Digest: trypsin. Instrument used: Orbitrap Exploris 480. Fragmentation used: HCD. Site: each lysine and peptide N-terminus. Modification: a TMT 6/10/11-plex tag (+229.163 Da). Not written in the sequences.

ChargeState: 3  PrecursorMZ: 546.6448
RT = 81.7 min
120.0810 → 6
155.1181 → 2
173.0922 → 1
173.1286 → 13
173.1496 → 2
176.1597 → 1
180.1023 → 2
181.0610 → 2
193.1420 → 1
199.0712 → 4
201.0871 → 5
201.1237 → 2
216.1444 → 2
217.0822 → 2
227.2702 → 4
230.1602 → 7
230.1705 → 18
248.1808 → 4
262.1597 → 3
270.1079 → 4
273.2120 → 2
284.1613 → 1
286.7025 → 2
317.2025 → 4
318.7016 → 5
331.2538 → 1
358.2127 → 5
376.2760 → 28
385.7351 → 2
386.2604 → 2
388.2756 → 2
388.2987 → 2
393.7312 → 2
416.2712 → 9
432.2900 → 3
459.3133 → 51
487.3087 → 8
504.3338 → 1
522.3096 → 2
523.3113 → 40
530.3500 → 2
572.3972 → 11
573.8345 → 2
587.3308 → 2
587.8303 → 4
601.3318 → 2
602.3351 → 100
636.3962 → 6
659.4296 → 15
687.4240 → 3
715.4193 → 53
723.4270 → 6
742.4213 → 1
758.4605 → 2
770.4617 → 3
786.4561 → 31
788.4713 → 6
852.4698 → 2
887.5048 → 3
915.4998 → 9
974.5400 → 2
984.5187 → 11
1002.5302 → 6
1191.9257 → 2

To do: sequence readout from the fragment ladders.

The precursor has m/z 546.6448 and charge 3+, which gives a neutral mass of 1636.913 Da.

y series from the C-terminal end, starting value H2O + H+ (19.018):
y1 376.2760: +357.2582 = K(+229.16)
y2 523.3113: +147.0353 = M(+15.99)
y3 636.3962: +113.0849 = L/I
y4 723.4270: +87.0308 = S
y5 852.4698: +129.0428 = E
MH+ minus the last y ion: 785.45 = residues left unassigned

Stepping through the b ions from the N-terminus, beginning from a proton (1.007):
b1 317.2025: +316.1952 = S with the terminal +229.16
b2 416.2712: +99.0687 = V
b3 487.3087: +71.0375 = A
b4 602.3351: +115.0264 = D
b5 715.4193: +113.0842 = L/I
b6 786.4561: +71.0368 = A
b7 915.4998: +129.0437 = E
b8 1002.5302: +87.0304 = S
Whole peptide (MH+, less water) minus the last b ion: 617.38 = residues left unassigned

The spectrum matches SVADLAESIM(+15.99)K, whose calculated mass is 1636.911 Da. The ladders do not distinguish L from I.

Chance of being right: 99%
Fragment assignments:
602.3351	b4
715.4193	b5
459.3133	a3
523.3113	y2
786.4561	b6
376.2760	y1
230.1705	intact tag
659.4296	y4-CH4SO
173.1286	int SI-CO
572.3972	y3-CH4SO
984.5187	b8-H2O
915.4998	b7
416.2712	b2
487.3087	b3
230.1602	y2-CH4SO²⁺
788.4713	y5-CH4SO
723.4270	y4
636.3962	y3
1002.5302	b8
318.7016	y3²⁺
201.0871	int AE
317.2025	b1
199.0712	int ES-H2O
687.4240	a5
262.1597	y2²⁺
887.5048	a7
201.1237	int SI
758.4605	a6
286.7025	y3-CH4SO²⁺
388.2756	a2
974.5400	a8
217.0822	int ES
852.4698	y5
173.0922	int AE-CO